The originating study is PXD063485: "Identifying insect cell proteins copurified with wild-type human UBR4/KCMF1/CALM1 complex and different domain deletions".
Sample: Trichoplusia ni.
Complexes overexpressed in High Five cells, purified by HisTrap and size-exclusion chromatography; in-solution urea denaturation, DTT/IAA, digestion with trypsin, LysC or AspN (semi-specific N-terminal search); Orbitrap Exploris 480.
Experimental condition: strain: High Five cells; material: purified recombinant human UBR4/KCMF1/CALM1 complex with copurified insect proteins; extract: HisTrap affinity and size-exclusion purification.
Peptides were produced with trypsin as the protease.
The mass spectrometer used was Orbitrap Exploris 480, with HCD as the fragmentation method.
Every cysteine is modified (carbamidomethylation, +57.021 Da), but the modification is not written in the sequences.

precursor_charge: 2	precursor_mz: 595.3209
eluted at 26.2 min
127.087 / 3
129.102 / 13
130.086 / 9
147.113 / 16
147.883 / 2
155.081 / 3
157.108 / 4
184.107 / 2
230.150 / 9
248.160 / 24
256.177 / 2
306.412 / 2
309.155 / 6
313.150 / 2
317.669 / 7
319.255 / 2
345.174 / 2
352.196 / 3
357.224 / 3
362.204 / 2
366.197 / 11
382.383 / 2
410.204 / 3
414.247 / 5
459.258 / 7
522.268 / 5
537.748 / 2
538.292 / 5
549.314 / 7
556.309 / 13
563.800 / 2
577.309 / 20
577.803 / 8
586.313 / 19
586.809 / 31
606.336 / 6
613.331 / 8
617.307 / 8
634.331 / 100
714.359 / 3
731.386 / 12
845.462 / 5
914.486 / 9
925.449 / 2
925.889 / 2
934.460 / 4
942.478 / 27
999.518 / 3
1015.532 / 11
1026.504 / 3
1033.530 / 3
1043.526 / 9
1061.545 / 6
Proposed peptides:
1. RVTGYGPPNTK (prob. 0.99)
Error: +1.8 ppm
Share of listed intensity explained: 89%
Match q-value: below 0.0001
From protein: Protein PRRC2C-like (LOC113493000, A0A7E5VE28)
Protein's organism: Trichoplusia ni
Neutral mass: 1188.627 Da
Order not fixed by the main ion series: none
Explained peaks:
127.087,internal-GP-CO
129.102,y1-H2O
130.086,y1-NH3
147.113,y1
155.081,internal-GP
230.150,y2-H2O
248.160,y2
256.177,b2
309.155,b6-NH3 2+
313.150,internal-PNT
317.669,b6 2+
345.174,y3-NH3
357.224,b3
362.204,y3
366.197,b7 2+
410.204,internal-PPNT
414.247,b4
459.258,y4
522.268,b10 2+
549.314,a5
556.309,y5
577.309,b5
586.313,parent-H2O 2+
586.809,parent-NH3 2+
606.336,a6
613.331,y6
617.307,b6-NH3
634.331,b6
714.359,b7-NH3
731.386,b7
914.486,a9
925.449,b9-NH3
934.460,y9
942.478,b9
1015.532,a10
1026.504,b10-NH3
1033.530,y10
1043.526,b10